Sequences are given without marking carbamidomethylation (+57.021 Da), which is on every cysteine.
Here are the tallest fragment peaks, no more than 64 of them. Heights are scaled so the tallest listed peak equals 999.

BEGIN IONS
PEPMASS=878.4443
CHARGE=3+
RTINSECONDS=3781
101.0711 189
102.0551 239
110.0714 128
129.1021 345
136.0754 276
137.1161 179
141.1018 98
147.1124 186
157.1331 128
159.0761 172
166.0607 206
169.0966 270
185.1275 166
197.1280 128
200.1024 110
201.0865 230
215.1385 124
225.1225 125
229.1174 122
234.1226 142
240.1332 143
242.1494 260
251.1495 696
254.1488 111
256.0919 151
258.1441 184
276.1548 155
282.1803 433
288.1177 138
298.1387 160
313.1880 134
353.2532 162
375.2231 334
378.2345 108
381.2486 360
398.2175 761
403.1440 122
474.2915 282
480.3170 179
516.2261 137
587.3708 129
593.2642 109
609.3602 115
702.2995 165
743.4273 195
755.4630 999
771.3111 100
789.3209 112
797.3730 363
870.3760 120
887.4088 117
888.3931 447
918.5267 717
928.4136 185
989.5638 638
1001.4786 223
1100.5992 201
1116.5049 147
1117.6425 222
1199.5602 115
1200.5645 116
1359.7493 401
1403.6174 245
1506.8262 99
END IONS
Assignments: [(147.1124, "y1"), (276.1548, "y2"), (375.2231, "y3"), (474.2915, "y4"), (587.3708, "y5"), (755.4630, "y7"), (378.2345, "y7++"), (918.5267, "y8"), (989.5638, "y9"), (1359.7493, "y12"), (258.1441, "b2"), (516.2261, "b4"), (702.2995, "b6"), (789.3209, "b7"), (888.3931, "b8"), (1001.4786, "b9"), (1116.5049, "b10"), (1403.6174, "b13"), (129.1021, "y1-H2O"), (1100.5992, "y10-NH3"), (240.1332, "b2-H2O"), (771.3111, "b7-H2O"), (870.3760, "b8-H2O"), (593.2642, "b11-H2O++"), (141.1018, "int. PA-CO"), (157.1331, "int. AL-CO"), (159.0761, "int. AS"), (169.0966, "int. PA"), (185.1275, "int. AL"), (200.1024, "int. QA"), (201.0865, "int. AE"), (229.1174, "int. ID"), (242.1494, "int. LQ"), (282.1803, "int. PAL"), (288.1177, "int. SAE"), (313.1880, "int. LQA"), (381.2486, "int. PALV"), (403.1440, "int. EN[+0.9840]AS"), (480.3170, "int. PALVV"), (609.3602, "int. PALVVE"), (101.0711, "Q immonium"), (102.0551, "E immonium"), (136.0754, "Y immonium")]
Likeliest peptide: KEEEN[+0.9840]ASVIDSAELQAYPALVVEK
ID confidence: probable, 95%
Elemental formula: C115H185N27O43; Monoisotopic mass: 2632.3120 Da; Error: -0.3 ppm; Explained intensity: 70%; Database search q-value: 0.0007; Species: Homo sapiens; Observed mass: 2632.311 Da

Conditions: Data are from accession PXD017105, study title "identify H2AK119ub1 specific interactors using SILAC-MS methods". The sample derives from Homo sapiens. Sample conditions: strain: HEK293T; material: nuclear extract pull-down; extract: mononucleosome pull-down, in-gel digest; bait: H2AK119ub1 mononucleosome and unmodified H2A mononucleosome mixed. Protease used: trypsin. The spectra come from Q Exactive, and fragmentation was by HCD.